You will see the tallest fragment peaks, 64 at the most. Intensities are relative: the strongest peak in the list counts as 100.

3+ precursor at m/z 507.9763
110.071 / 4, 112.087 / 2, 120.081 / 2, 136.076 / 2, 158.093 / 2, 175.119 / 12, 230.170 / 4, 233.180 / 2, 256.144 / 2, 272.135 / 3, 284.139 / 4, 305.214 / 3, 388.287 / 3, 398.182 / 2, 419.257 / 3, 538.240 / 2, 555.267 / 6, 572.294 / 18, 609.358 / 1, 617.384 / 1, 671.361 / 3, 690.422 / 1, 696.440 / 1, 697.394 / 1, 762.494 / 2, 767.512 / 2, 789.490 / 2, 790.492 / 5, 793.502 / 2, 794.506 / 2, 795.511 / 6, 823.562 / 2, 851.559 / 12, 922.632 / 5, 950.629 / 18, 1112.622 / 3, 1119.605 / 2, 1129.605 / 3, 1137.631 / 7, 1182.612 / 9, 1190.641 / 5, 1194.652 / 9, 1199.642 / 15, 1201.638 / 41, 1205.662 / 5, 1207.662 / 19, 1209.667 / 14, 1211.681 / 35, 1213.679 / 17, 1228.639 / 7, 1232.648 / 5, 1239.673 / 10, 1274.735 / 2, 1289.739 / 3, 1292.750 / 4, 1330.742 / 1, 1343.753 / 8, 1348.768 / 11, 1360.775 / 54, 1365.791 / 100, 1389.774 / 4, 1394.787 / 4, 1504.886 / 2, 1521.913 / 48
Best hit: (tmtpro)-NK(tmtpro)VPWNR
Probability correct: 0.90
Modified residues: a TMTpro tag on the N-terminus and a TMTpro tag on K2
Intensity explained: 23%
Bond coverage: 5 of 6
Taxon: Rattus norvegicus
Neutral mass: 1520.907 Da
Stretches of unproven order: P4-W5
Annotation: 175.119 y1, 572.294 y4, 671.361 y5, 419.257 b1, 851.559 b2, 950.629 b3, 617.384 b5++, 158.093 y1-NH3, 272.135 y2-NH3, 555.267 y4-NH3, 823.562 a2, 922.632 a3, 1521.913 prec, 112.087 immonium R-NH3, 305.214 cleaved tag

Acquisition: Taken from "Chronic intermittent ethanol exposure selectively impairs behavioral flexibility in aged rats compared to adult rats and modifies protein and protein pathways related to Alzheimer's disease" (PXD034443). The sample was sourced from Rattus norvegicus. Sample details: material: hippocampus; time: young adult (8 weeks old at start); tmt mix: ethanol gavage and water gavage rats; fraction: 18. Protease used: trypsin. Tandem mass spectra were obtained on Q Exactive HF.